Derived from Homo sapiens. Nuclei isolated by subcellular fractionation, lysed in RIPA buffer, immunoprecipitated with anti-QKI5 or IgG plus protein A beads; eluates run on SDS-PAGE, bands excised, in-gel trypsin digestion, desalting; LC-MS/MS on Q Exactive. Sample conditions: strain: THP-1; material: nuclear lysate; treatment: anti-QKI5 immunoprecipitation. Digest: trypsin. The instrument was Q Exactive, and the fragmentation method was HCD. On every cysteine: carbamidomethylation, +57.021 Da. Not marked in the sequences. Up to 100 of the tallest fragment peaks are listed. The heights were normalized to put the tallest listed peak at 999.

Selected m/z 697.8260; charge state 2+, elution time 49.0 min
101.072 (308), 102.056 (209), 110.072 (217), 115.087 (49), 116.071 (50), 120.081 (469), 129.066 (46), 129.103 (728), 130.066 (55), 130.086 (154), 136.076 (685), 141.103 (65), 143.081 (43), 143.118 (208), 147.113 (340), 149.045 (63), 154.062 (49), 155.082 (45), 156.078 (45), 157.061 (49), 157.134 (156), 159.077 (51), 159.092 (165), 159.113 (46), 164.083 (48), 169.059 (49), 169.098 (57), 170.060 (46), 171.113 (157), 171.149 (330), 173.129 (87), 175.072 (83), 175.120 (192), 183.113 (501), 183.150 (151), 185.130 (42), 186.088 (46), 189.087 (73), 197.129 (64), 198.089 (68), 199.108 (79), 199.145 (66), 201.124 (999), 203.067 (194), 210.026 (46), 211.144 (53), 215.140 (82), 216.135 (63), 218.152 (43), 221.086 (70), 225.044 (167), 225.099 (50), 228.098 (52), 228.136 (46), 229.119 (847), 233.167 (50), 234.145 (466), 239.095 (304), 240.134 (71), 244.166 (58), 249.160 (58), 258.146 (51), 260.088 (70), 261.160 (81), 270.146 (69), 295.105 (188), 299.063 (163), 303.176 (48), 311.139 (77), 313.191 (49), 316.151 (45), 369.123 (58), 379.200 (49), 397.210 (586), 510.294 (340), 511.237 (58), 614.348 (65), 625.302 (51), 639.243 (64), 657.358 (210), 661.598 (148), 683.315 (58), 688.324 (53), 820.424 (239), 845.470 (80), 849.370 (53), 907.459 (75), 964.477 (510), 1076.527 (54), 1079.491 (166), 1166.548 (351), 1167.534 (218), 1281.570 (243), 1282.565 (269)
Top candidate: LDSDGSYFIYSK (confident, 99%)
Formula: C64H91N13O22; Precursor error: -1.9 ppm; Share of listed intensity explained: 55%; Cleavages seen: 11 of 11; Neutral mass: 1393.637 Da; Termini: one end was not made by the enzyme; Stretches of unproven order: none
What each peak is:
147.113  y1+
234.145  y2+
397.210  y3+
510.294  y4+
657.358  y5+
820.424  y6+
907.459  y7+
964.477  y8+
1166.548  y10+
1281.570  y11+
229.119  b2+
316.151  b3+
129.103  y1-H2O+
130.086  y1-NH3+
216.135  y2-H2O+
379.200  y3-H2O+
201.124  a2+
175.072  DS-CO internal
203.067  DS internal
233.167  FI-CO internal
260.088  SDG internal
261.160  FI internal
311.139  YF internal
120.081  immonium F
136.076  immonium Y
1282.565  y11+ 13C